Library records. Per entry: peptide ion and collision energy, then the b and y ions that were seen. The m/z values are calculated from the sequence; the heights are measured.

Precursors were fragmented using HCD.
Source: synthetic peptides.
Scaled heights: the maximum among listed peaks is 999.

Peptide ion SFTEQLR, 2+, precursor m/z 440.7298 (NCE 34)
175.119	399	y1
235.108	89	b2
288.203	71	y2
336.155	16	b3
397.214	38	y6^2
416.262	217	y3
545.304	270	y4
646.352	999	y5
793.420	20	y6

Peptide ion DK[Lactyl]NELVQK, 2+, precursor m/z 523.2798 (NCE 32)
147.113	740	y1
244.166	46	y4^2
275.171	486	y2
316.150	582	b2
374.240	309	y3
386.198	14	b6^2
430.193	227	b3
450.227	3	b7^2
465.766	151	y7^2
487.324	201	y4
559.236	240	b4
616.366	227	y5
672.320	83	b5
730.409	999	y6
771.388	45	b6
899.447	5	b7

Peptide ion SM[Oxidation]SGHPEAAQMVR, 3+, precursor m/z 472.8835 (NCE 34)
175.119	793	y1
203.118	42	y3^2
235.075	85	b2
274.187	62	y2
338.184	35	y6^2
405.228	141	y3
451.232	140	y8^2
516.187	66	b5
519.761	51	y9^2
533.286	155	y4
591.788	99	y11^2
604.324	166	y5
665.306	190	y12^2
675.361	375	y6
804.403	214	y7
901.456	999	y8

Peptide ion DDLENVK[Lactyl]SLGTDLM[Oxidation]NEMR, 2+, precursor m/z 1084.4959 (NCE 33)
175.119	306	y1
231.061	150	b2
306.159	346	y2
344.145	465	b3
473.188	264	b4
549.245	179	y4
587.231	259	b5
686.299	544	b6
696.280	110	y5
809.364	278	y6
886.415	121	b7
924.391	142	y7
1025.439	148	y8
1082.460	999	y9
1195.545	281	y10
1282.577	952	y11
1482.693	518	y12
1581.761	108	y13

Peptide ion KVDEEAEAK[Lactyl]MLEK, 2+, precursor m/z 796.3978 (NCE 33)
147.113	482	y1
228.171	105	b2
276.155	382	y2
343.198	197	b3
389.239	280	y3
472.240	100	b4
520.280	344	y4
536.761	144	b9^2
601.283	132	b5
720.396	168	y5
791.433	360	y6
801.362	119	b7
872.400	209	b8
920.476	319	y7
991.513	223	y8
1072.516	332	b9
1120.555	303	y9
1203.556	331	b10
1249.598	137	y10
1364.625	999	y11
1445.683	152	b12
1463.693	313	y12

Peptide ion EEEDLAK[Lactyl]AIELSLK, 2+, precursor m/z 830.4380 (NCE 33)
147.113	584	y1
259.092	553	b2
260.197	555	y2
347.229	164	y3
460.313	304	y4
589.356	471	y5
702.440	459	y6
773.477	800	y7
973.593	893	y8
1044.630	999	y9
1272.741	281	y11

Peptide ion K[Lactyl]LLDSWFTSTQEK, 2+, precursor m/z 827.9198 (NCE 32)
147.113	130	y1
276.155	164	y2
314.207	999	b2
404.214	104	y3
408.219	6	b6^2
427.292	593	b3
505.262	230	y4
542.318	152	b4
557.264	16	y9^2
592.294	336	y5
626.316	15	b10^2
629.350	57	b5
671.320	43	y11^2
690.346	12	b11^2
693.341	427	y6
815.430	6	b6
840.410	437	y7
962.498	20	b7
1026.489	216	y8
1063.546	4	b8
1113.521	474	y9
1228.548	653	y10
1341.632	736	y11
1454.716	117	y12

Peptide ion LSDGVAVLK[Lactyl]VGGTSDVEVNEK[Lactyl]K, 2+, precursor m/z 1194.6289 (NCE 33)
201.123	118	b2
347.229	293	y2
543.277	334	b6
590.314	443	y4
642.346	181	b7
689.383	257	y5
755.430	156	b8
818.425	214	y6
917.494	158	y7
1277.622	300	y11
1334.643	999	y12
1433.712	610	y13
1633.828	309	y14
1746.912	285	y15

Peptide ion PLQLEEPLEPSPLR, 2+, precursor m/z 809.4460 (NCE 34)
175.119	235	y1
211.144	287	b2
288.203	45	y2
339.203	643	b3
385.256	42	y3
452.287	124	b4
454.764	22	y8^2
472.288	12	y4
569.341	537	y5
581.329	93	b5
698.383	69	y6
704.378	34	y12^2
710.372	87	b6
811.467	41	y7
908.520	999	y8
1037.563	438	y9
1049.551	14	b9
1166.605	516	y10
1279.689	473	y11
1407.748	125	y12
1520.832	55	y13

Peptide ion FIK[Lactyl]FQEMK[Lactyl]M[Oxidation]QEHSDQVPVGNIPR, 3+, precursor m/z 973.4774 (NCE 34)
175.119	165	y1
261.160	98	b2
272.172	163	y2
376.724	32	y7^2
385.256	52	y3
461.276	389	b3
499.299	30	y4
556.320	126	y5
608.344	26	b4
655.389	31	y6
752.441	999	y7
851.510	106	y8
861.915	37	y15^2
961.973	38	y16^2
979.568	150	y9
996.486	54	b7
1027.493	84	y17^2
1092.015	73	y18^2
1094.595	110	y10
1156.044	60	y19^2
1181.627	232	y11
1229.578	93	y20^2
1318.686	192	y12
1329.636	34	y21^2
1447.729	127	y13
1575.787	45	y14